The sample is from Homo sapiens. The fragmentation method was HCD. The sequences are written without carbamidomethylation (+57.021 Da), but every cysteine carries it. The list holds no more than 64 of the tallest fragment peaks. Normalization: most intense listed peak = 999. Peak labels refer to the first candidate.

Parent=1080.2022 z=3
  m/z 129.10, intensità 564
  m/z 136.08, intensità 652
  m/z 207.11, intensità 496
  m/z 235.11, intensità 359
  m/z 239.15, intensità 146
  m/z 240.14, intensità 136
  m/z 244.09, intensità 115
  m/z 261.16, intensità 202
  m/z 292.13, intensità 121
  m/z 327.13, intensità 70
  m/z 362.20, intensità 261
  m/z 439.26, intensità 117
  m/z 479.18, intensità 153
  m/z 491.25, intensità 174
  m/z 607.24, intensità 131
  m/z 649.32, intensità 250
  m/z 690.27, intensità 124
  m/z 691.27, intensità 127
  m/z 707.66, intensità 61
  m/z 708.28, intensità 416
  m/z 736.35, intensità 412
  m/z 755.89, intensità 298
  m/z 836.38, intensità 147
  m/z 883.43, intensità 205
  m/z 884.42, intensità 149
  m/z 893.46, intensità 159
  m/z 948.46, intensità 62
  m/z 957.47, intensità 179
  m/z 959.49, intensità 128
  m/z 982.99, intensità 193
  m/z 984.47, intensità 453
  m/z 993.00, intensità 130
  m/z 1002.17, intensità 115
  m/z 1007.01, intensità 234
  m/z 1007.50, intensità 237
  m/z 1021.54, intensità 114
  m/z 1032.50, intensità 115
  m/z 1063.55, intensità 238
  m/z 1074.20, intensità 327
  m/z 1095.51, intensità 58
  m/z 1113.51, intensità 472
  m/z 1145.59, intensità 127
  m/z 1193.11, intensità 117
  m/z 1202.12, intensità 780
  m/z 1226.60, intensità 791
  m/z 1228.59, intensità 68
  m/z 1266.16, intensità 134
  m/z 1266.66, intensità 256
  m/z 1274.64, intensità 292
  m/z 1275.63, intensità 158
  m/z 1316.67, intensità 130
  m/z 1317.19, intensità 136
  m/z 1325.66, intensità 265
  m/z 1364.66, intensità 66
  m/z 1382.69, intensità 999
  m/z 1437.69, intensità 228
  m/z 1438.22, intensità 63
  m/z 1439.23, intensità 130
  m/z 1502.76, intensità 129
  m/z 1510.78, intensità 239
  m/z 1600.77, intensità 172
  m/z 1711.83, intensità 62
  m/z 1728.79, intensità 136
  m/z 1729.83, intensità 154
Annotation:
y13 1382.69
y14 1510.78
y14^2+ 755.89
y17^2+ 982.99
y21^2+ 1202.12
y22^2+ 1266.16
y23^2+ 1316.67
y25^2+ 1438.22
y26^2+ 1502.76
y26^3+ 1002.17
b2 235.11
b4 479.18
b5 607.24
b6 708.28
b7 836.38
b9 1032.50
b10 1145.59
b11 1274.64
b12 1437.69
b13 1600.77
b14 1728.79
b16^2+ 993.00
b17^2+ 1021.54
y13-H2O 1364.66
y21-H2O^2+ 1193.11
b6-H2O 690.27
b6-NH3 691.27
a2 207.11
prec-H2O^3+ 1074.20
DQ internal 244.09
YQ internal 292.13
PVLE internal 439.26
immonium Y 136.08
y22^2+ 13C 1266.66
Rank 1: AYEDQTKPVLEYYQKKGVLETFSGTETN (firm)
Mods: none
Precursor mass error: +4.0 ppm
Bond coverage: 15 of 27
Precursor neutral mass: 3237.585 Da